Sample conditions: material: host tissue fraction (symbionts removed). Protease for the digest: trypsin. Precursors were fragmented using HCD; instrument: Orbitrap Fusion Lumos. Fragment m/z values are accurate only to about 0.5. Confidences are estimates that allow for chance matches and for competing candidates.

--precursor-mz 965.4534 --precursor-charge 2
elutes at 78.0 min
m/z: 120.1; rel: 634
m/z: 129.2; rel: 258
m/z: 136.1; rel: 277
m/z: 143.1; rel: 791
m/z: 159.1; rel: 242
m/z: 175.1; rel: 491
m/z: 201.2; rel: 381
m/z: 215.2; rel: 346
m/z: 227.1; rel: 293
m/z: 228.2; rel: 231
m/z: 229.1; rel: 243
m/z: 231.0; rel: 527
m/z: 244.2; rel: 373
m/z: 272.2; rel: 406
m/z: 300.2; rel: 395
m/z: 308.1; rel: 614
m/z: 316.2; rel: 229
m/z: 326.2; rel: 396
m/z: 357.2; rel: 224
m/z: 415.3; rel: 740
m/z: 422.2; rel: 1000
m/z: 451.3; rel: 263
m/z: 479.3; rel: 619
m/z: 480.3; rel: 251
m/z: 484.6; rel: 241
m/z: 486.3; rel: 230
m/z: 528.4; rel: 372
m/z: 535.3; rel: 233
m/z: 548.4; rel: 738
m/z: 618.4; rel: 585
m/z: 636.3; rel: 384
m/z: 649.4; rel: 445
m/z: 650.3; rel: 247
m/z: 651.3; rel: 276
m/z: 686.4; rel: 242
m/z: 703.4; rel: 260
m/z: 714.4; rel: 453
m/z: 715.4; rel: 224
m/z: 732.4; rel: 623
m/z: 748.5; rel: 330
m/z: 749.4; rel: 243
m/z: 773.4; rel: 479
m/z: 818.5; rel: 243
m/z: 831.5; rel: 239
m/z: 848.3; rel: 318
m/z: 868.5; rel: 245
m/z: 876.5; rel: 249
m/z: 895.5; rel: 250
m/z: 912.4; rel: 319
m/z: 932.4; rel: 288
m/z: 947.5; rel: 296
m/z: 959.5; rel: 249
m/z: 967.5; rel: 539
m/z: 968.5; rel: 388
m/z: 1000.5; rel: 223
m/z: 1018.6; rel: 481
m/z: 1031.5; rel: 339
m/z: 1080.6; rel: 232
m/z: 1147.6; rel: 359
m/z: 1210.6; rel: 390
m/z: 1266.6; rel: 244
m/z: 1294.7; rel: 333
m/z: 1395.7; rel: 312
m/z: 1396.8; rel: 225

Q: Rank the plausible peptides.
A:
1) (pyro)-QYM(ox)ITFEAANLTPFER - almost certain

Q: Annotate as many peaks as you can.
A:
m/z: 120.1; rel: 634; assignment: immonium F
m/z: 129.2; rel: 258; assignment: ?
m/z: 136.1; rel: 277; assignment: immonium Y
m/z: 143.1; rel: 791; assignment: ?
m/z: 159.1; rel: 242; assignment: ?
m/z: 175.1; rel: 491; assignment: y_1
m/z: 201.2; rel: 381; assignment: ?
m/z: 215.2; rel: 346; assignment: ?
m/z: 227.1; rel: 293; assignment: ?
m/z: 228.2; rel: 231; assignment: ?
m/z: 229.1; rel: 243; assignment: ?
m/z: 231.0; rel: 527; assignment: ?
m/z: 244.2; rel: 373; assignment: ?
m/z: 272.2; rel: 406; assignment: ?
m/z: 300.2; rel: 395; assignment: ?
m/z: 308.1; rel: 614; assignment: ?
m/z: 316.2; rel: 229; assignment: ?
m/z: 326.2; rel: 396; assignment: ?
m/z: 357.2; rel: 224; assignment: ?
m/z: 415.3; rel: 740; assignment: ?
m/z: 422.2; rel: 1000; assignment: b_3
m/z: 451.3; rel: 263; assignment: y_3
m/z: 479.3; rel: 619; assignment: ?
m/z: 480.3; rel: 251; assignment: ?
m/z: 484.6; rel: 241; assignment: ?
m/z: 486.3; rel: 230; assignment: ?
m/z: 528.4; rel: 372; assignment: ?
m/z: 535.3; rel: 233; assignment: b_4
m/z: 548.4; rel: 738; assignment: y_4
m/z: 618.4; rel: 585; assignment: b_5-H2O
m/z: 636.3; rel: 384; assignment: b_5
m/z: 649.4; rel: 445; assignment: y_5
m/z: 650.3; rel: 247; assignment: y_5 iso1
m/z: 651.3; rel: 276; assignment: ?
m/z: 686.4; rel: 242; assignment: ?
m/z: 703.4; rel: 260; assignment: ?
m/z: 714.4; rel: 453; assignment: ?
m/z: 715.4; rel: 224; assignment: ?
m/z: 732.4; rel: 623; assignment: ?
m/z: 748.5; rel: 330; assignment: ?
m/z: 749.4; rel: 243; assignment: ?
m/z: 773.4; rel: 479; assignment: ?
m/z: 818.5; rel: 243; assignment: ?
m/z: 831.5; rel: 239; assignment: ?
m/z: 848.3; rel: 318; assignment: ?
m/z: 868.5; rel: 245; assignment: ?
m/z: 876.5; rel: 249; assignment: y_7
m/z: 895.5; rel: 250; assignment: b_7-NH3
m/z: 912.4; rel: 319; assignment: b_7
m/z: 932.4; rel: 288; assignment: ?
m/z: 947.5; rel: 296; assignment: y_8
m/z: 959.5; rel: 249; assignment: ?
m/z: 967.5; rel: 539; assignment: ?
m/z: 968.5; rel: 388; assignment: ?
m/z: 1000.5; rel: 223; assignment: y_9-H2O
m/z: 1018.6; rel: 481; assignment: y_9
m/z: 1031.5; rel: 339; assignment: ?
m/z: 1080.6; rel: 232; assignment: ?
m/z: 1147.6; rel: 359; assignment: y_10
m/z: 1210.6; rel: 390; assignment: ?
m/z: 1266.6; rel: 244; assignment: ?
m/z: 1294.7; rel: 333; assignment: y_11
m/z: 1395.7; rel: 312; assignment: y_12
m/z: 1396.8; rel: 225; assignment: y_12 iso1

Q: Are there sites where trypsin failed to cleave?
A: The peptide contains none.

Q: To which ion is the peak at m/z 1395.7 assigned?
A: Assignment for m/z 1395.7: y_12, i.e. the last 12 residues (TFEAANLTPFER), charge 1+.